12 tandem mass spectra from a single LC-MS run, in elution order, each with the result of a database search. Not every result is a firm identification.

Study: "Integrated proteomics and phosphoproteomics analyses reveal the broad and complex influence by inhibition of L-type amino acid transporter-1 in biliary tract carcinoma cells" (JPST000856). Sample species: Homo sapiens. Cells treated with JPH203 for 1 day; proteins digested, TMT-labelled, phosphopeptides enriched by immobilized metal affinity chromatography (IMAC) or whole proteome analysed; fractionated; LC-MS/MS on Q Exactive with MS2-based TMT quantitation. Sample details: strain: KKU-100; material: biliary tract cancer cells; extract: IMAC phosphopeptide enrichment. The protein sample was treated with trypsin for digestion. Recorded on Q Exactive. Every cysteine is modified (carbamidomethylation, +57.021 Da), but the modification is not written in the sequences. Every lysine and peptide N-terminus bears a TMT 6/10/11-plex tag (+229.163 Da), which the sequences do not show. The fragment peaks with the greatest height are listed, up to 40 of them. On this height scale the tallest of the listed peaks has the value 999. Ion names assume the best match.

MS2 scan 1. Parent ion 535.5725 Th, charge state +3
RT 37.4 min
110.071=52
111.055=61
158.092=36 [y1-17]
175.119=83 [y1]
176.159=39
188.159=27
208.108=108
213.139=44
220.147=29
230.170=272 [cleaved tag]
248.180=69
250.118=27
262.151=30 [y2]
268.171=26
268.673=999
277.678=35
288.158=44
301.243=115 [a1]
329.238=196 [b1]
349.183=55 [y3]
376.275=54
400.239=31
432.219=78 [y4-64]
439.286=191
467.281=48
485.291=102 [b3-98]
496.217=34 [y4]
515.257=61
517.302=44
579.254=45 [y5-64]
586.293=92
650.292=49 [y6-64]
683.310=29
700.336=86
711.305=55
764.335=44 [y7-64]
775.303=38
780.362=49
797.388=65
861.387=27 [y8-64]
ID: VSS(+79.97)PPNAM(+15.99)M(+15.99)SSR
Estimated confidence: 0.85
Could also be: VS(+79.97)SPPNAM(+15.99)M(+15.99)SSR, probability 0.15
These differ only in where the modification sits.
Modified residues: phosphorylation on S3, oxidation on M8 and oxidation on M9
Matched intensity: 33%

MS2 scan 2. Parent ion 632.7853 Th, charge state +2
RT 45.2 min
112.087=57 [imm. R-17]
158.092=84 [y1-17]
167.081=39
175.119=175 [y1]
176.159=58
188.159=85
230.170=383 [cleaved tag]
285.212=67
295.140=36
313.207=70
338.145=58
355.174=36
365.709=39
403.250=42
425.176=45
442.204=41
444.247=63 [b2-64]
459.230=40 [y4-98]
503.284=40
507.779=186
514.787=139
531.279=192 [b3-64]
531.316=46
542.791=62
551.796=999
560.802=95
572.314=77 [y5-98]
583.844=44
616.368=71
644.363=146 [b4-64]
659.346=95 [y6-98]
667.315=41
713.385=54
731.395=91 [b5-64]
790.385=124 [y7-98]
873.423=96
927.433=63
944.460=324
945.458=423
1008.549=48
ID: M(+15.99)MSLSQS(+79.97)R
Estimated confidence: 0.55
Could also be: M(+15.99)MSLS(+79.97)QSR, probability 0.35
These differ only in where the modification sits.

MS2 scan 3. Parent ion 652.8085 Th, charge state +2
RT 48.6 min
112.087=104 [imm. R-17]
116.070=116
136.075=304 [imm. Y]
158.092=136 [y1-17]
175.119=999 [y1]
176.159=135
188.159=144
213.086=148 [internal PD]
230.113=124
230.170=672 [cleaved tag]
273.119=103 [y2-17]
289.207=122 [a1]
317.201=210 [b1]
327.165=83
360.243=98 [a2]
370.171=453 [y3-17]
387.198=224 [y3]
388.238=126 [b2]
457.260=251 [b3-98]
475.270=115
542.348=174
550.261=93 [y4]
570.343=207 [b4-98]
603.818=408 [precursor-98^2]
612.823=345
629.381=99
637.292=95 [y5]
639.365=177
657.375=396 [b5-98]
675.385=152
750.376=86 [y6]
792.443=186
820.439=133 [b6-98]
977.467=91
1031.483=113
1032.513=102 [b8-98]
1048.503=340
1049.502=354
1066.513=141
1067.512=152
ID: SAS(+79.97)LSYPDR
Estimated confidence: 0.98
Modified residues: phosphorylation on S3
Matched intensity: 64%

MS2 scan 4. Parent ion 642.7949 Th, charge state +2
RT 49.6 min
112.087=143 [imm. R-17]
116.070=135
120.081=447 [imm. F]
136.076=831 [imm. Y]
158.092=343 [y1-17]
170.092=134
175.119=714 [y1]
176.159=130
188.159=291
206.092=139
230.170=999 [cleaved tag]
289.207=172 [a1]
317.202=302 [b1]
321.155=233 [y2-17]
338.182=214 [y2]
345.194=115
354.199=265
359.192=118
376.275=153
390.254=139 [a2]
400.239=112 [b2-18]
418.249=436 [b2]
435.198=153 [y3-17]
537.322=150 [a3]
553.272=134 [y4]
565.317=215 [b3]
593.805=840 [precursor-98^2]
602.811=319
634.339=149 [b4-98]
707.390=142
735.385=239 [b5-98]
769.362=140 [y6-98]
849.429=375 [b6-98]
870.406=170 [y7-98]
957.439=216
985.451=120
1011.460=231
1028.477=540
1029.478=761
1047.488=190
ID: STFS(+79.97)TNYR
Estimated confidence: 0.95
Modified residues: phosphorylation on S4
Matched intensity: 66%

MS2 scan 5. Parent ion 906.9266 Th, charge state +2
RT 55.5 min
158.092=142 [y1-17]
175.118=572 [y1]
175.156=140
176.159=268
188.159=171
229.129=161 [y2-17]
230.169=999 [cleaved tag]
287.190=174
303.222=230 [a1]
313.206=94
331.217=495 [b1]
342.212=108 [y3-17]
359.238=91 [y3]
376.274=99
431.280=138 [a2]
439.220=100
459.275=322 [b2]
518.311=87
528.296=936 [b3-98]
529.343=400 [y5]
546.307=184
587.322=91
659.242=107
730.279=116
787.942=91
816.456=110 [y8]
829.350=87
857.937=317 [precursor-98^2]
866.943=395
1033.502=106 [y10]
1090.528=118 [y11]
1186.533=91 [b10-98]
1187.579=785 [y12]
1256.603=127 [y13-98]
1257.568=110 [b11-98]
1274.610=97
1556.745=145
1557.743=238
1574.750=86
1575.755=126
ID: TQS(+79.97)PGGCSAEAVLAR
Estimated confidence: 0.99
Modified residues: phosphorylation on S3
Matched intensity: 69%

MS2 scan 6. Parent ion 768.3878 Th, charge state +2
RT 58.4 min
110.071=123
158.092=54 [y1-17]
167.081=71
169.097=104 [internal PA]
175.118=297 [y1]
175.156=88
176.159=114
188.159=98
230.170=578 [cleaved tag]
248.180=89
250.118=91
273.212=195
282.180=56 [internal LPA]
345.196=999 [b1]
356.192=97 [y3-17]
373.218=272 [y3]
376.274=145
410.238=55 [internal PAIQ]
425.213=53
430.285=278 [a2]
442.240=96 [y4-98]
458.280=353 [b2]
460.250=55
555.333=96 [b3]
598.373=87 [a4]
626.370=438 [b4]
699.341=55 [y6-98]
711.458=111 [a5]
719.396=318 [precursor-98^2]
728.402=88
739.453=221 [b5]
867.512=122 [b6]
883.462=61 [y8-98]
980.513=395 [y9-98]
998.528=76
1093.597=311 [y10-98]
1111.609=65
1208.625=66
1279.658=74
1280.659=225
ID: DLPAIQES(+79.97)PTR
Estimated confidence: 0.99
Modified residues: phosphorylation on S8
Matched intensity: 76%

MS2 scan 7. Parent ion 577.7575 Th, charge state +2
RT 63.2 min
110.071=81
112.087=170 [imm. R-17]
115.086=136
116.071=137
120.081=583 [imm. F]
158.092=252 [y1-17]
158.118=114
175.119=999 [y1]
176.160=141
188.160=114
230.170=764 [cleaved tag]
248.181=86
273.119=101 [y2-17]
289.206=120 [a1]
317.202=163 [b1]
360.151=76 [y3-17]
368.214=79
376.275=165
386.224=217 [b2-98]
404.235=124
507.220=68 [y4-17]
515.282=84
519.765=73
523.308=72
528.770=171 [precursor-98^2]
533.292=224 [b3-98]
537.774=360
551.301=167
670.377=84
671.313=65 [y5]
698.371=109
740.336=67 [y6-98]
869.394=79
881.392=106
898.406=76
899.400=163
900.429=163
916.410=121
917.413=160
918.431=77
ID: SS(+79.97)FFSDR
Estimated confidence: 0.65
Could also be: SSFFS(+79.97)DR, probability 0.35
These differ only in where the modification sits.

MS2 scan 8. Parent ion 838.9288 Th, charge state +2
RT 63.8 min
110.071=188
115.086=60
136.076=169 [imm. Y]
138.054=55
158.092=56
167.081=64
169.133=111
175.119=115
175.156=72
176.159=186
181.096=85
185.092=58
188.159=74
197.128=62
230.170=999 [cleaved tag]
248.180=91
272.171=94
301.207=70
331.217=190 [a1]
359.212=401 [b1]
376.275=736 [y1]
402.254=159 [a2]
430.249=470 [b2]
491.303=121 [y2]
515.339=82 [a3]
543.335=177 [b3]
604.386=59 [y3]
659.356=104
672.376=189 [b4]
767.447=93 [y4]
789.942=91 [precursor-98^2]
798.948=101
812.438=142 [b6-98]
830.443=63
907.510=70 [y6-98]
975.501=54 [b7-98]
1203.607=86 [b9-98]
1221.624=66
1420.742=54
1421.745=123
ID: EAIEGT(+79.97)YIDK
Estimated confidence: 0.99
Modified residues: phosphorylation on T6
Matched intensity: 69%

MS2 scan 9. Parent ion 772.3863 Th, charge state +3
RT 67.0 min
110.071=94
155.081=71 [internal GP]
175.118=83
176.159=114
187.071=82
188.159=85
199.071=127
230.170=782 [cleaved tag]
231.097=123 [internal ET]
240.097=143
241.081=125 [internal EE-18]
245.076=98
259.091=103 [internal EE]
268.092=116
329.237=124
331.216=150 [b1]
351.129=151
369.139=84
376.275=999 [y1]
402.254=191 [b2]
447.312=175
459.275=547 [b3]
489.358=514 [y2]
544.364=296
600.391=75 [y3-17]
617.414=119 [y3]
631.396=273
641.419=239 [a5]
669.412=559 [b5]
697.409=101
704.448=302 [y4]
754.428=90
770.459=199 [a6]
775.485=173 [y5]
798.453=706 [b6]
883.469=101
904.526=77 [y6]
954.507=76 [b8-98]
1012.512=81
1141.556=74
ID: TAGPLESS(+79.97)ETEEASQLK
Estimated confidence: 0.45
Could also be: TAGPLES(+79.97)SETEEASQLK, probability 0.35; TAGPLESSET(+79.97)EEASQLK, probability 0.20
These differ only in where the modification sits.

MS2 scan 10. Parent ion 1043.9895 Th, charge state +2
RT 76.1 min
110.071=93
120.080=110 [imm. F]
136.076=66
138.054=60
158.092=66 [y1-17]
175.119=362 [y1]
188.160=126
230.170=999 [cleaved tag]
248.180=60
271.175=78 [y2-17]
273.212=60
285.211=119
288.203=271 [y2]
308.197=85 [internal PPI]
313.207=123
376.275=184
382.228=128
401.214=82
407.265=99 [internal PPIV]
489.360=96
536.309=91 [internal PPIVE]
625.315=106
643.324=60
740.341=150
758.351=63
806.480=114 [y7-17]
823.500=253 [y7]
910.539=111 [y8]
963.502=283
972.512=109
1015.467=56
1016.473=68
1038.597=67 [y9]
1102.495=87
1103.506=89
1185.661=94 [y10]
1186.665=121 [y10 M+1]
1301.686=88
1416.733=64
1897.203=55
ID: M(+15.99)S(+79.97)QDDFQSPPIVELR
Estimated confidence: 0.90
Modified residues: oxidation on M1 and phosphorylation on S2
Matched intensity: 54%

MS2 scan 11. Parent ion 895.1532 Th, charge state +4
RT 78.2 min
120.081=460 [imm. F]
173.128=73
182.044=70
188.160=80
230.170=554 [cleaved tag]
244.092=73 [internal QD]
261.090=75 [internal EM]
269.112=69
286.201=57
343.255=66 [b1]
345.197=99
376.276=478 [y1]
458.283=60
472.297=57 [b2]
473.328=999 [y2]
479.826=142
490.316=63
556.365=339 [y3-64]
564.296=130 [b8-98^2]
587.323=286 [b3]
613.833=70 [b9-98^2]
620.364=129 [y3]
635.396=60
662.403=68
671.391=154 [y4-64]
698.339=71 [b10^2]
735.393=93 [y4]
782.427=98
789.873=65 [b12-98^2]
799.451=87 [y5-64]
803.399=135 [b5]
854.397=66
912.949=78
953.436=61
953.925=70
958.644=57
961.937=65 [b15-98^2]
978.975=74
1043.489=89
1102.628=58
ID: LEDSEVRS(+79.97)VAS(+79.97)NQSEMEFSSLQDM(+15.99)PK
Estimated confidence: 0.80
Could also be: LEDSEVRS(+79.97)VASNQS(+79.97)EMEFSSLQDM(+15.99)PK, probability 0.10
These differ only in where the modification sits.

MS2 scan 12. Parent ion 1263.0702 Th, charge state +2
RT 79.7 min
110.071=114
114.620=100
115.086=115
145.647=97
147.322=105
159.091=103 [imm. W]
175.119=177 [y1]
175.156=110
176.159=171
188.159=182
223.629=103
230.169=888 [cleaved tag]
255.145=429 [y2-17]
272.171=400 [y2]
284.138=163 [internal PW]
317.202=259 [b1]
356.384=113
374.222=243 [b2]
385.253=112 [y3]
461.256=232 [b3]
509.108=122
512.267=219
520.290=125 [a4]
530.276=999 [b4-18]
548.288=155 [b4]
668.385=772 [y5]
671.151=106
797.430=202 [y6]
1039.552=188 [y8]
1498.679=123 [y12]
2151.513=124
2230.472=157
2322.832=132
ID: SGSSPSQS(+79.97)PCSDLEEPWLPR
Estimated confidence: 0.65
Could also be: SGSSPS(+79.97)QSPCSDLEEPWLPR, probability 0.25
These differ only in where the modification sits.